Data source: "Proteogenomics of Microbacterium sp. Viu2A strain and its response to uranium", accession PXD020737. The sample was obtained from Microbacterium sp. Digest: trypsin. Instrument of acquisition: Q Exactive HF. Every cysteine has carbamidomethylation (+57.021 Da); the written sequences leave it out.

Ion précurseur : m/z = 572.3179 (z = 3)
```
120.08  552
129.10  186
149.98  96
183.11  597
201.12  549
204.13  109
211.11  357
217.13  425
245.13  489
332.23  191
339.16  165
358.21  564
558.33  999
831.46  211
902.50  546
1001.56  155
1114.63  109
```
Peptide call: EVQPFLVASSVPEKGK [fairly confident]
Precursor error: +1.0 ppm
Intensity explained: 89%
Bonds covered: 7 of 15
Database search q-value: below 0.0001
Observed mass: 1713.932 Da
Fragment annotation:
mz,ion
204.13,y2
332.23,y3
558.33,y5
831.46,y8
902.50,y9
1001.56,y10
1114.63,y11
129.10,y1-H2O
211.11,b2-H2O
339.16,b3-H2O
201.12,a2
217.13,int(PF-CO)
245.13,int(PF)
358.21,int(PFL)
120.08,imm. F